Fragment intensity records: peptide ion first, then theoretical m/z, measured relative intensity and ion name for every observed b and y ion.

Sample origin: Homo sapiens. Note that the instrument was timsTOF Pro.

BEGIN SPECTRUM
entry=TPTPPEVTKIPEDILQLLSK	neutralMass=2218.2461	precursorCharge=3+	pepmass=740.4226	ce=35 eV
578.33=81 y10(2+);
588.37=35 y5;
634.88=32 y11(2+);
722.37=49 b7;
814.54=40 y7;
880.48=44 b16(2+);
929.57=50 y8;
937.02=39 b17(2+);
951.51=34 b9;
960.56=51 y17(2+);
1059.61=38 y19(2+);
1064.60=8 b10;
1155.66=100 y10
END SPECTRUM

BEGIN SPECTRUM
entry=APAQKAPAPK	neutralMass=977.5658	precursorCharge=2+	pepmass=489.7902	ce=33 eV
244.17=90 y2;
368.19=75 b4;
412.26=100 y4;
483.29=9 y5;
496.29=81 b5;
567.32=55 b6;
611.39=61 y6;
664.38=92 b7;
735.41=66 b8;
739.45=56 y7;
810.48=45 y8;
907.54=27 y9
END SPECTRUM

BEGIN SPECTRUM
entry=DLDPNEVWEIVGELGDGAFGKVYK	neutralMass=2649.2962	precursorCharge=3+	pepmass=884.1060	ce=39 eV
344.15=100 b3;
406.74=92 y7(2+);
409.24=91 y3;
521.27=79 y10(2+);
577.81=85 y11(2+);
670.85=54 y13(2+);
783.35=39 b7;
934.48=67 y17(2+);
969.43=34 b8;
984.02=56 y18(2+);
984.51=56 y9;
1041.54=66 y10;
1048.54=50 y19(2+);
1154.09=89 y21(2+);
1154.62=64 y11;
1211.60=77 y22(2+)
END SPECTRUM

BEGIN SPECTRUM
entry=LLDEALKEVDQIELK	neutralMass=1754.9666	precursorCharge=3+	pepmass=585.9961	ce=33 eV
342.20=42 b3;
389.24=48 y3;
502.32=49 y4;
607.85=55 y10(2+);
630.38=45 y5;
643.37=36 y11(2+);
707.89=48 y12(2+);
745.41=48 y6;
765.41=73 y13(2+);
783.46=36 b7;
821.95=100 y14(2+);
844.48=48 y7;
912.50=47 b8;
973.52=74 y8;
1101.61=36 y9;
1214.70=22 y10;
1254.66=7 b11
END SPECTRUM

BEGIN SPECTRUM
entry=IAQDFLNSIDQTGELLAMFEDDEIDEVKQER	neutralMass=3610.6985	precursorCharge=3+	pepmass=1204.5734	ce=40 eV
313.19=89 b3;
428.21=100 b4;
432.22=100 y3;
560.32=68 y4;
575.28=62 b5;
659.38=24 y5;
688.37=54 b6;
802.41=64 b7;
889.44=31 b8;
903.45=9 y7;
927.41=80 y15(2+);
1002.53=50 b9;
1133.53=80 y19(2+);
1145.58=62 y9;
1248.08=68 y21(2+);
1305.60=69 y22(2+);
1346.66=20 b12;
1362.14=85 y23(2+);
1519.22=58 y26(2+)
END SPECTRUM

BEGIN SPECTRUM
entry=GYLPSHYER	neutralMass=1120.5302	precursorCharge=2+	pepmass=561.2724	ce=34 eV
304.16=92 y2;
467.22=60 y3;
691.32=100 y5;
788.37=67 y6;
901.45=38 y7
END SPECTRUM

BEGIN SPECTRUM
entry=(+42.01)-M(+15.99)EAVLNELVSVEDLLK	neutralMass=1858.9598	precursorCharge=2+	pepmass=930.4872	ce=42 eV
319.10=41 b2;
373.28=32 y3;
390.13=100 b3;
488.31=52 y4;
489.20=49 b4;
602.29=50 b5;
617.35=49 y5;
716.33=24 b6;
716.42=50 y6;
803.45=66 y7;
845.37=36 b7;
902.52=34 y8;
1057.52=12 b9;
1144.65=23 y10;
1258.69=24 y11;
1371.77=10 y12
END SPECTRUM

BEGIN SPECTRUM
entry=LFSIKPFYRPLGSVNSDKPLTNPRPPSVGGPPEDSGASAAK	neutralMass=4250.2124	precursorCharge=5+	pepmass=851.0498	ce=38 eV
218.15=100 y2;
461.28=33 b4;
515.25=97 y11(2+);
591.31=46 y7;
621.80=56 y14(2+);
681.90=36 b11(2+);
706.34=39 y8;
932.43=39 y10;
961.51=70 b17(2+);
996.49=35 y21(2+);
1025.56=57 b18(2+);
1101.56=47 y23(2+);
1165.61=54 y24(2+)
END SPECTRUM

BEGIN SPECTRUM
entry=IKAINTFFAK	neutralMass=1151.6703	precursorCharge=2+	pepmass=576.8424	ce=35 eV
313.22=84 b3;
365.22=100 y3;
727.38=67 y6;
840.46=35 y7;
911.50=20 y8
END SPECTRUM